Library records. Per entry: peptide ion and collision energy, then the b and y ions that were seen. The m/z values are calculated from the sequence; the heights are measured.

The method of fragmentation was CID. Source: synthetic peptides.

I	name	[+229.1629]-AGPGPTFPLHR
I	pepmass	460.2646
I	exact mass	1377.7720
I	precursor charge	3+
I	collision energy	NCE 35
156.593(2) <y2(2+)>
175.119(5) <y1>
261.661(30) <y4(2+)>
312.178(10) <y2>
335.195(17) <y5(2+)>
358.229(5) <b2>
385.719(2) <y6(2+)>
425.262(17) <y3>
434.245(21) <y7(2+)>
455.282(32) <b3>
511.283(4) <y9(2+)>
512.303(36) <b4>
522.315(100) <y4>
539.793(2) <y10(2+)>
602.837(8) <b10(2+)>
669.383(19) <y5>
710.403(18) <b6>
770.431(7) <y6>
857.472(15) <b7>

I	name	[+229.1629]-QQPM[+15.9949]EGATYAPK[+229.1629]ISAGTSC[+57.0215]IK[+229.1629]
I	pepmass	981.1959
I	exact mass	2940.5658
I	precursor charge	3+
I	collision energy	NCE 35
358.229(17) <b1>
376.276(17) <y1>
486.287(67) <b2>
810.481(100) <y11(2+)>
846.000(50) <y12(2+)>
859.418(17) <b5>
888.971(17) <b12(2+)>
894.492(33) <y6>
927.532(33) <y13(2+)>
945.513(33) <b13(2+)>
1024.548(17) <b15(2+)>
1042.085(17) <y16(2+)>
1052.561(50) <y8>
1053.059(17) <b16(2+)>
1165.645(17) <y9>
1228.650(67) <y19(2+)>
1251.588(33) <b9>
1283.656(33) <b20(2+)>
1322.625(33) <b10>
1619.955(17) <y11>

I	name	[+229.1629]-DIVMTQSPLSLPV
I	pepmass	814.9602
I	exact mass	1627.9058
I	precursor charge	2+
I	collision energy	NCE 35
328.223(2) <y3>
415.255(7) <y4>
458.281(5) <b2>
528.339(17) <y5>
557.350(10) <b3>
625.392(10) <y6>
688.390(17) <b4>
712.424(12) <y7>
789.438(5) <b5>
840.483(5) <y8>
917.496(40) <b6>
941.530(5) <y9>
1004.528(31) <b7>
1072.571(2) <y10>
1214.665(2) <b9>
1284.723(5) <y12>
1301.697(7) <b10>
1414.781(100) <b11>

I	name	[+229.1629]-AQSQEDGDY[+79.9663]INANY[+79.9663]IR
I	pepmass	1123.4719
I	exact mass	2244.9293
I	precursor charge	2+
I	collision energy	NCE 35
429.266(7) <b2>
516.298(4) <b3>
531.233(4) <y3>
644.357(9) <b4>
645.276(7) <y4>
716.313(12) <y5>
773.399(13) <b5>
801.797(1) <y12(2+)>
830.356(18) <y6>
888.426(100) <b6>
943.440(8) <y7>
945.448(3) <b7>
1060.474(35) <b8>
1186.469(28) <y8>
1301.496(2) <y9>
1303.504(6) <b9>
1358.518(77) <y10>
1416.588(12) <b10>
1473.545(9) <y11>
1530.631(6) <b11>
1601.668(5) <b12>
1602.587(3) <y12>
1715.711(3) <b13>
1817.678(3) <y14>
1958.741(2) <b14>

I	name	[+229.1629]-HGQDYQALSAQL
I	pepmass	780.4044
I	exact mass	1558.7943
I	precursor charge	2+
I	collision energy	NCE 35
260.160(5) <y2>
331.198(3) <y3>
367.229(3) <b1>
418.230(4) <y4>
479.733(11) <b6(2+)>
515.251(46) <b7(2+)>
531.314(3) <y5>
552.309(2) <b3>
571.793(36) <b8(2+)>
602.351(4) <y6>
615.309(25) <b9(2+)>
650.828(12) <b10(2+)>
667.336(7) <b4>
714.857(100) <b11(2+)>
730.409(4) <y7>
830.399(5) <b5>
893.473(2) <y8>
958.458(9) <b6>
1029.495(11) <b7>
1142.579(31) <b8>
1193.580(1) <y11>
1229.611(6) <b9>
1300.648(13) <b10>

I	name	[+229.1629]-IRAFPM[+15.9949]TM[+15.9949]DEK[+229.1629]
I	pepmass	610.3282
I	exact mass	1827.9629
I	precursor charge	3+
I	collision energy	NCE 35
376.276(25) <y1>
505.318(100) <y2>
620.345(50) <y3>
630.296(50) <y8(2+)>
662.833(75) <b9(2+)>

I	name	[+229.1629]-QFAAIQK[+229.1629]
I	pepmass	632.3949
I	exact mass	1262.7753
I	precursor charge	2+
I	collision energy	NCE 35
358.229(55) <b1>
376.276(37) <y1>
504.334(77) <y2>
505.297(45) <b2>
576.334(59) <b3>
617.418(39) <y3>
647.371(40) <b4>
688.456(49) <y4>
759.493(82) <y5>
760.456(61) <b5>
888.514(28) <b6>
906.561(100) <y6>

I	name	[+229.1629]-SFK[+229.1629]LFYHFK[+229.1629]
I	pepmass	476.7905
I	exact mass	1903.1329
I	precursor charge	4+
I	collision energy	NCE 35
262.176(7) <y2(2+)>
330.705(10) <y3(2+)>
376.276(23) <y1>
411.268(5) <b3(2+)>
412.237(3) <y4(2+)>
461.273(18) <b7(3+)>
464.271(2) <b2>
467.810(11) <b4(2+)>
510.295(6) <b8(3+)>
523.344(49) <y2>
541.344(49) <b5(2+)>
542.313(7) <y6(2+)>
622.876(100) <b6(2+)>
660.403(6) <y3>
691.405(10) <b7(2+)>

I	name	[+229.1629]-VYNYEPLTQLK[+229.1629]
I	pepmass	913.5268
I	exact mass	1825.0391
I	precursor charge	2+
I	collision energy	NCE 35
329.239(20) <b1>
376.276(49) <y1>
416.279(2) <y5(2+)>
489.360(34) <y2>
492.302(18) <b2>
529.326(4) <y7(2+)>
606.345(27) <b3>
617.418(17) <y3>
667.880(1) <y9(2+)>
718.466(24) <y4>
749.411(8) <y10(2+)>
769.408(25) <b4>
831.550(12) <y5>
898.451(97) <b5>
928.603(100) <y6>
995.504(8) <b6>
1057.646(28) <y7>
1108.588(13) <b7>
1209.635(8) <b8>
1220.709(19) <y8>
1334.752(16) <y9>
1337.694(24) <b9>
1450.778(23) <b10>
1497.815(30) <y10>